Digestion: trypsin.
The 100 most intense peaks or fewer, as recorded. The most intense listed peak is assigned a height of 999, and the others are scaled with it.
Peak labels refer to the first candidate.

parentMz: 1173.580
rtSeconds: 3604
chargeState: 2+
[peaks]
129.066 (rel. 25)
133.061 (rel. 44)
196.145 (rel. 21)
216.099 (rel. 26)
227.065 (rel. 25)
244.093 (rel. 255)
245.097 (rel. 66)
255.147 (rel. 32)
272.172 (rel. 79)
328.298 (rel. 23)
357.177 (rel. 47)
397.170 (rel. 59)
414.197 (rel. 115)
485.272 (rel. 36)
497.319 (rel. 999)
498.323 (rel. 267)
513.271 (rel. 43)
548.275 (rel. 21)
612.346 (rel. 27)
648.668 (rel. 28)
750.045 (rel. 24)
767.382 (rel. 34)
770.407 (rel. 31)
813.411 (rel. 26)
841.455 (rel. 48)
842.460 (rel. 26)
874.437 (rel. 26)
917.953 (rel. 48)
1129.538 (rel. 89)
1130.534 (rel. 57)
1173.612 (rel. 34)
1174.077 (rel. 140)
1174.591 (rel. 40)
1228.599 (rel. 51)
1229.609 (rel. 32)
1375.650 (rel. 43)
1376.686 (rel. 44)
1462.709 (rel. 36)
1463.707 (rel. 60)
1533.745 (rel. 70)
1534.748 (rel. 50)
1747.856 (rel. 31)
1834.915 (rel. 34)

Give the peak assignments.
272.172 [y2+ +PR], 497.319 [y4+ +PK], 612.346 [y5+ +D], 770.407 [y7+ +TG], 841.455 [y8+ +A], 1129.538 [y10+ +C[Carbamidomethyl]Q], 1228.599 [y11+ +V], 1462.709 [y13+ +SF], 1533.745 [y14+ +A], 767.382 [y14++], 244.093 [b2+ +DQ], 357.177 [b3+ +I], 414.197 [b4+ +G], 513.271 [b5+ +V], 813.411 [b9+], 255.147 [y2-NH3+], 227.065 [b2-NH3+], 397.170 [b4-NH3+], 216.099 [a2+], 485.272 [a5+], 245.097 [b2+ isotope], 498.323 [y4+ isotope], 842.460 [y8+ isotope], 1130.534 [y10+ isotope], 1229.609 [y11+ isotope], 1463.707 [y13+ isotope], 1534.748 [y14+ isotope]

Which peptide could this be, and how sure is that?
DQIGVSGGVASFVC[Carbamidomethyl]QATGDPKPR [99%]

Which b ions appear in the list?
b2, b3, b4, b5 and b9.